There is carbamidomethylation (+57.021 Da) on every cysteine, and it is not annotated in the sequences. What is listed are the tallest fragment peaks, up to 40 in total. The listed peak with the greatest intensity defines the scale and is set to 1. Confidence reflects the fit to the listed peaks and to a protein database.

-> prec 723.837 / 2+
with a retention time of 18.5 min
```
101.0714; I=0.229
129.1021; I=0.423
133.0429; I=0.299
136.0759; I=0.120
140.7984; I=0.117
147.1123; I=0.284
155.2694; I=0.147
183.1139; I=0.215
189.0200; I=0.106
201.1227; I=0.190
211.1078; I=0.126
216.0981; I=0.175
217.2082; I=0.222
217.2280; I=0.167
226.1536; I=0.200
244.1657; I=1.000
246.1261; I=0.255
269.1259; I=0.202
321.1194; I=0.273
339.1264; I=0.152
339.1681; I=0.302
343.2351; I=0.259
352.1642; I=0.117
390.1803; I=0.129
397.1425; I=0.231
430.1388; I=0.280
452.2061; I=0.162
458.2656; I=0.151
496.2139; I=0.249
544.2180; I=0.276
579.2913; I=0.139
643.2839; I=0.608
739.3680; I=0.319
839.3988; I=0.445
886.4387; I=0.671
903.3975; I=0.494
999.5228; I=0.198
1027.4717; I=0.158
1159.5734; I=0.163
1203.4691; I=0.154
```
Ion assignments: 147.1123 y1 +K, 244.1657 y2 +P, 343.2351 y3 +V, 458.2656 y4 +D, 739.3680 y7 +SGH, 886.4387 y8 +F, 999.5228 y9 +I, 1159.5734 y10 +C, 129.1021 y1-H2O, 226.1536 y2-H2O, 430.1388 b4-H2O, 352.1642 internal HDV, 133.0429 imm(C(cam))
Potential peptides:
1) EGTCIFSGHDVPK - 99%
Monoisotopic mass: 1445.6609 Da
Explained intensity: 42%
Backbone bonds with an ion: 8 of 12
Protein's organism: Anncaliia algerae

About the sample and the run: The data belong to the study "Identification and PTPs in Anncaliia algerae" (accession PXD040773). Sample from Anncaliia algerae. Sample conditions: material: purified polar tubes from germinated spores; extract: total extract: 2.5% SDS with 100 mM DTT. Proteolysis: trypsin. The fragmentation method was HCD, and the measurements were made on Q Exactive HF.